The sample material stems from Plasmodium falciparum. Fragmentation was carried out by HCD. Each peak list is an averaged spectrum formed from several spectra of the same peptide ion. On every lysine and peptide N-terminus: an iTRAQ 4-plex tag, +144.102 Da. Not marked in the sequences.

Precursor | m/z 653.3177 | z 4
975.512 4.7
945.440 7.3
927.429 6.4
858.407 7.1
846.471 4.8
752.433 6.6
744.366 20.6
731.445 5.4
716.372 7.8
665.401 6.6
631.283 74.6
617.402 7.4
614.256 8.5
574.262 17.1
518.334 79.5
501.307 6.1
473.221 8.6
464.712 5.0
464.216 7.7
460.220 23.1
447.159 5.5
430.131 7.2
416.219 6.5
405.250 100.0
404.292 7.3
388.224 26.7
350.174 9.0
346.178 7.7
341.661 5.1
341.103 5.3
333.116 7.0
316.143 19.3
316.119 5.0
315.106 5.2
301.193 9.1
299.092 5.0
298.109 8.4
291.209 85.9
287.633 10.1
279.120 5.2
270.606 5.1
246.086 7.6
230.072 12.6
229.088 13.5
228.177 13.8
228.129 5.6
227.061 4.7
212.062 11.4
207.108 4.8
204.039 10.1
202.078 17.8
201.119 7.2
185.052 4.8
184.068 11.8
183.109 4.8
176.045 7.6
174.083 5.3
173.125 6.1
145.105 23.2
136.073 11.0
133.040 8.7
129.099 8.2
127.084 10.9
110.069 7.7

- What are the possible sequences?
  SNNNGINSMMNNSLEDNVLNK, confident, 99%

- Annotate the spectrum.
  cleaved tag 145.105, int. SL-CO 173.125, int. NS-CO 174.083, int. SL-H2O 183.109, int. NS-H2O 184.068, int. SL 201.119, int. NS 202.078, int. IN 228.129, int. NN 229.088, int. DN 230.072, int. MN 246.086, y1 291.209, int. NNS-H2O 298.109, int. NSM-H2O 315.106, int. NNS 316.119, int. NSM 333.116, b2 346.178, y2-NH3 388.224, y2 405.250, int. MNNS 447.159, b3 460.220, y3-NH3 501.307, y3 518.334, b4 574.262, b5-NH3 614.256, y4 617.402, b5 631.283, a6 716.372, y5 731.445, b6 744.366, y6 846.471, b7 858.407, b8-H2O 927.429, b8 945.440, y7 975.512

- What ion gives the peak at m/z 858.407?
  The m/z 858.407 peak is b7, meaning the first 7 residues (SNNNGIN), charge 1+.

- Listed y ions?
  y1, y2, y3, y4, y5, y6 and y7.

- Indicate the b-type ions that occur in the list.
  b2, b3, b4, b5, b6, b7 and b8.